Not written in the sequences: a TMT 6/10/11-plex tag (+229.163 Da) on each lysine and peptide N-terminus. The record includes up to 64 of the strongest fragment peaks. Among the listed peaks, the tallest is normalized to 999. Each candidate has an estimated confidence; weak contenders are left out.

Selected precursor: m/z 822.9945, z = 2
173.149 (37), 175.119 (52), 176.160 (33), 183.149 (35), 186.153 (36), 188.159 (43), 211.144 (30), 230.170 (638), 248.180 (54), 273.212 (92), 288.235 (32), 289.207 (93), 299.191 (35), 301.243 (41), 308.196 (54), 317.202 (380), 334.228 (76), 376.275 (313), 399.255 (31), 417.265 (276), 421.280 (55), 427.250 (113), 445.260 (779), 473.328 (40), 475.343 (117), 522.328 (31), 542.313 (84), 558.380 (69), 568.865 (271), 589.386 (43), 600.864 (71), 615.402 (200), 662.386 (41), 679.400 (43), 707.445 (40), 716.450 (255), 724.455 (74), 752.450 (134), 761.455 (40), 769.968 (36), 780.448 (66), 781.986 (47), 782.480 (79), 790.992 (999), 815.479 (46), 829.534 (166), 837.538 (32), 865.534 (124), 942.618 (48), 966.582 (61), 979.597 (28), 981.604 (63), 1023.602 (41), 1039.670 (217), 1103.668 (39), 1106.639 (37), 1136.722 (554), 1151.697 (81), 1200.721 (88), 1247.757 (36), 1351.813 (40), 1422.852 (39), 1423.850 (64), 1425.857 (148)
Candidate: SQPPLLTGM[Oxidation]VK - near certain
Modifications: oxidation on M9 | Precursor mass error: +3.5 ppm | Backbone bonds with an ion: 9 of 10 | Order not fixed by the main ion series: P4-L5
Peak identities:
376.275: y1
475.343: y2
679.400: y4
780.448: y5
1103.668: y8
1200.721: y9
600.864: y9^2
317.202: b1
445.260: b2
542.313: b3
752.450: b5
865.534: b6
966.582: b7
1023.602: b8
558.380: y3-CH4SO
615.402: y4-CH4SO
716.450: y5-CH4SO
829.534: y6-CH4SO
942.618: y7-CH4SO
1039.670: y8-CH4SO
1136.722: y9-CH4SO
568.865: y9-CH4SO^2
427.250: b2-H2O
1106.639: b9-CH4SO
289.207: a1
417.265: a2
724.455: a5
837.538: a6
790.992: prec-CH4SO^2
308.196: int PPL
421.280: int PPLL
522.328: int PPLLT
230.170: whole tag

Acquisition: The sample is from Drosophila melanogaster. Conditions of this sample: run type: fraction series; strain: w1118; material: thorax (skeletal muscle), male; mixed conditions: age 1 week and 8 weeks; fraction: 6. The protease used was trypsin. Measured on Orbitrap Fusion (HCD).